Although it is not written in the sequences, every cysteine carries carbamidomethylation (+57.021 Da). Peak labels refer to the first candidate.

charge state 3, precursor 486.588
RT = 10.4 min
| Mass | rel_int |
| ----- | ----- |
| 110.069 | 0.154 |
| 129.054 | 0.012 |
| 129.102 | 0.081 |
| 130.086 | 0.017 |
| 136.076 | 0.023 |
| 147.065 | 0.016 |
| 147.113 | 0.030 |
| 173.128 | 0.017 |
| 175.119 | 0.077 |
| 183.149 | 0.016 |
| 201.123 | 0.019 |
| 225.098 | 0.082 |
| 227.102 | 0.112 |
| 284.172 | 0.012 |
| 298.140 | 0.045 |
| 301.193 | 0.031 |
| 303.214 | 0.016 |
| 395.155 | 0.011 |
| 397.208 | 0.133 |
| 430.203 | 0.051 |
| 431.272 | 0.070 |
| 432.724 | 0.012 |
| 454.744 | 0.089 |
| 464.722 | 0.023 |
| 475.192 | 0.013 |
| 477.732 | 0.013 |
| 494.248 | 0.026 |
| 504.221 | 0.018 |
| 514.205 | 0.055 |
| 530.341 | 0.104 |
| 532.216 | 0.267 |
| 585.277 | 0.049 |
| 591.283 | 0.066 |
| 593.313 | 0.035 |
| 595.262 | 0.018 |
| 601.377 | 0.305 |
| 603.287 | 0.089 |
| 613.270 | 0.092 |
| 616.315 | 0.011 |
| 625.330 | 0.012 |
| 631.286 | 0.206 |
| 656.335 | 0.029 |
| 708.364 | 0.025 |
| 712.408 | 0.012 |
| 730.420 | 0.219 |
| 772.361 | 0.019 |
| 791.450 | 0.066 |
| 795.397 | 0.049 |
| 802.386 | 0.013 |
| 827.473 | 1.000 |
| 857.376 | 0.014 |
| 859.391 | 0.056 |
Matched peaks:
  175.12 y1+ +R
  303.21 y2+ +K
  431.27 y3+ +Q
  530.34 y4+ +V
  601.38 y5+ +A
  301.19 y5++
  730.42 y6+ +E
  827.47 y7+ +P
  225.10 b2+ +HS
  475.19 b4+ +SY
  532.22 b5+ +G
  631.29 b6+ +V
  857.38 b8+ +PE
  712.41 y6-H2O+
  514.21 b5-H2O+
  613.27 b6-H2O+
  504.22 a5+
  603.29 a6+
  227.10 int PE
  298.14 int PEA
  395.16 int SSYG
  397.21 int VPEA
  136.08 imm. Y
Top hit: HSSYGVPEAVQKR, 0.99
Elemental formula: C63H100N20O20
Explained intensity: 74%
Bonds covered: 10 of 12
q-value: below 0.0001
From protein: Uncharacterized protein (SMACR_09267, A0A8S8ZEP6)
Residues: 445-457
Neutral mass: 1456.742 Da
Order not fixed by the main ion series: H1-S2, S3-Y4

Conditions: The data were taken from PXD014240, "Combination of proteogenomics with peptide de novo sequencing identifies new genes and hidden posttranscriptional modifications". Species of origin: Sordaria macrospora. Sample details: strain: R19027 (wild type); genotype: wild type; genome: PRJNA391581; material: mycelium; time: 7 days; medium: BMM liquid medium; method: trypsin digestion, pH 8. Digestion protease: trypsin.